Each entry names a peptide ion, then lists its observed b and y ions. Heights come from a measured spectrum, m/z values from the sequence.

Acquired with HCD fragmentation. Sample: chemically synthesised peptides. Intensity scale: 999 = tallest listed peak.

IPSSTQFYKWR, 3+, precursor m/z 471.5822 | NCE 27
[175.119, 25] "y1"
[211.144, 39] "b2"
[245.150, 2] "y3 2+"
[298.176, 3] "b3"
[326.682, 12] "y4 2+"
[361.198, 55] "y2"
[400.216, 10] "y5 2+"
[464.245, 18] "y6 2+"
[489.293, 61] "y3"
[514.769, 47] "y7 2+"
[558.285, 179] "y8 2+"
[601.801, 656] "y9 2+"
[614.314, 8] "b6"
[650.328, 999] "y10 2+"
[652.357, 82] "y4"
[761.383, 2] "b7"
[799.425, 75] "y5"
[927.484, 35] "y6"
[1028.531, 23] "y7"
[1115.563, 24] "y8"
[1202.595, 22] "y9"

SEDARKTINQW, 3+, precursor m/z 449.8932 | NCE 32
[205.097, 867] "y1"
[217.082, 999] "b2"
[332.109, 241] "b3"
[394.698, 200] "b7 2+"
[451.241, 180] "b8 2+"
[473.267, 112] "y7 2+"
[508.262, 302] "b9 2+"
[559.247, 129] "b5"
[566.299, 88] "y9 2+"
[572.291, 330] "b10 2+"
[687.342, 112] "b6"
[788.390, 136] "b7"
[901.474, 175] "b8"
[1015.517, 100] "b9"

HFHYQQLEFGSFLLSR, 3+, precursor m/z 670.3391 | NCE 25
[175.119, 22] "y1"
[262.151, 100] "y2"
[285.135, 25] "b2"
[318.197, 14] "y5 2+"
[357.161, 98] "b5 2+"
[361.713, 11] "y6 2+"
[375.235, 128] "y3"
[421.191, 754] "b6 2+"
[422.194, 132] "b3"
[477.733, 546] "b7 2+"
[488.319, 167] "y4"
[542.254, 999] "b8 2+"
[584.822, 13] "y10 2+"
[585.257, 46] "b4"
[615.788, 227] "b9 2+"
[635.388, 152] "y5"
[644.299, 143] "b10 2+"
[648.851, 16] "y11 2+"
[687.815, 64] "b11 2+"
[713.315, 136] "b5"
[722.420, 206] "y6"
[761.349, 16] "b12 2+"
[779.441, 633] "y7"
[794.412, 6] "y13 2+"
[817.891, 42] "b13 2+"
[841.374, 126] "b6"
[862.941, 5] "y14 2+"
[874.433, 21] "b14 2+"
[926.509, 649] "y8"
[936.476, 21] "y15 2+"
[954.458, 72] "b7"
[1055.552, 347] "y9"
[1083.501, 136] "b8"
[1168.636, 84] "y10"
[1230.569, 7] "b9"
[1287.591, 4] "b10"
[1296.695, 20] "y11"

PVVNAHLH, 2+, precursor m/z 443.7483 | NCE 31
[156.077, 756] "y1"
[197.128, 860] "b2"
[269.161, 263] "y2"
[296.197, 103] "b3"
[309.672, 75] "b6 2+"
[345.688, 41] "y6 2+"
[395.222, 47] "y7 2+"
[406.220, 214] "y3"
[410.240, 63] "b4"
[477.257, 174] "y4"
[481.277, 116] "b5"
[591.300, 334] "y5"
[618.336, 234] "b6"
[690.368, 999] "y6"
[731.420, 54] "b7"
[789.437, 382] "y7"

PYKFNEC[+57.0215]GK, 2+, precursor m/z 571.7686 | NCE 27
[147.113, 285] "y1"
[261.123, 488] "b2"
[364.165, 122] "y3"
[441.711, 558] "y7 2+"
[523.242, 591] "y8 2+"
[607.250, 149] "y5"
[754.319, 858] "y6"
[882.414, 999] "y7"
[1045.477, 403] "y8"

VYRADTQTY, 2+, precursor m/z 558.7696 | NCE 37
[182.081, 957] "y1"
[263.139, 65] "b2"
[283.129, 548] "y2"
[353.680, 37] "b6 2+"
[419.240, 198] "b3"
[490.277, 61] "b4"
[605.304, 999] "b5"
[706.352, 582] "b6"
[834.410, 874] "b7"
[854.400, 70] "y7"
[935.458, 150] "b8"
[1017.464, 55] "y8"

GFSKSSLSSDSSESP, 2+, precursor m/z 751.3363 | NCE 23
[116.071, 959] "y1"
[203.103, 999] "y2"
[205.097, 70] "b2"
[420.224, 63] "b4"
[507.256, 51] "b5"
[585.767, 61] "b12 2+"
[594.288, 89] "b6"
[650.289, 105] "b13 2+"
[693.805, 592] "b14 2+"
[707.372, 273] "b7"
[722.826, 61] "y14 2+"
[794.404, 150] "b8"
[795.300, 80] "y8"
[881.436, 90] "b9"
[996.463, 220] "b10"
[1083.495, 161] "b11"
[1170.527, 181] "b12"
[1297.575, 57] "y13"
[1299.570, 715] "b13"
[1386.602, 731] "b14"

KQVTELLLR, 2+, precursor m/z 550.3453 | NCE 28
[175.119, 100] "y1"
[257.161, 99] "b2"
[288.203, 61] "y2"
[356.229, 136] "b3"
[372.734, 21] "y6 2+"
[401.287, 57] "y3"
[457.277, 28] "b4"
[486.298, 70] "y8 2+"
[514.371, 138] "y4"
[586.320, 26] "b5"
[643.414, 118] "y5"
[699.404, 26] "b6"
[744.461, 548] "y6"
[812.488, 35] "b7"
[843.530, 999] "y7"
[925.572, 33] "b8"
[971.588, 787] "y8"

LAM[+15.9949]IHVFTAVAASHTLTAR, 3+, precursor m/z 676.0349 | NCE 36
[175.119, 999] "y1"
[185.128, 240] "b2"
[332.164, 355] "b3"
[349.701, 275] "y6 2+"
[460.288, 413] "y4"
[561.336, 910] "y5"
[582.307, 338] "b5"
[681.375, 271] "b6"
[698.394, 339] "y6"
[785.426, 425] "y7"
[856.464, 370] "y8"
[927.501, 908] "y9"
[1026.569, 232] "y10"
[1099.597, 233] "b10"
[1345.722, 304] "y13"

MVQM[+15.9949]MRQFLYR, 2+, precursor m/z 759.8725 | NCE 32
[175.119, 999] "y1"
[231.116, 261] "b2"
[338.182, 208] "y2"
[359.175, 341] "b3"
[441.751, 74] "y6 2+"
[451.266, 99] "y3"
[598.335, 150] "y4"
[726.393, 272] "y5"
[1181.563, 91] "b9"
[1344.626, 63] "b10"